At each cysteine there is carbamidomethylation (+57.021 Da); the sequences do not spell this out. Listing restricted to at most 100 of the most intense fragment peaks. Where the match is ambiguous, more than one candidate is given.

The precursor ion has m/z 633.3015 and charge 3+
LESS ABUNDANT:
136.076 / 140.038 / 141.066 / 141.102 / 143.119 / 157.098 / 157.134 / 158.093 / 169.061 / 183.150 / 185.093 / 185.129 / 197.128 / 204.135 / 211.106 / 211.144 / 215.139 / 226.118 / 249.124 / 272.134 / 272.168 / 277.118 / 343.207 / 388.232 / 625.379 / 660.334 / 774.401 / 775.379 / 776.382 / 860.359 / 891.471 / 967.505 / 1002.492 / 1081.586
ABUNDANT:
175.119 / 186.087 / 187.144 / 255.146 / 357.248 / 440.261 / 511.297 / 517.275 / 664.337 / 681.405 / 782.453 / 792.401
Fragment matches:
mz,ion
175.119,y1
388.232,y3
517.275,y4
664.337,y5
792.401,y6
891.471,y7
186.087,b2
860.359,b8
272.134,y2-NH3
774.401,y6-H2O
775.379,y6-NH3
169.061,b2-NH3
158.093,a2
Candidate: ANVNMSDQFVQFEVNR 99%
Modified residues: none
Formula: C81H124N24O27S
Monoisotopic mass: 1896.8788 Da
Error: +2.0 ppm
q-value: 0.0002
Measured neutral mass: 1896.883 Da
Residues the ladder does not order: A1-N2, V3-Q8, V14-N15
Probably mixed in: DNKPLGTFELTGIAPAPR (3+), giving y3 343.207, y4 440.261, y5 511.297, y7 681.405, y8 782.453, b9 1002.492

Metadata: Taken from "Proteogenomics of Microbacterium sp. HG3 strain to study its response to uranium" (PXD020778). The specimen is from Microbacterium sp. The sample: strain: HG3. The enzyme used for digestion was trypsin. Instrument = Q Exactive HF.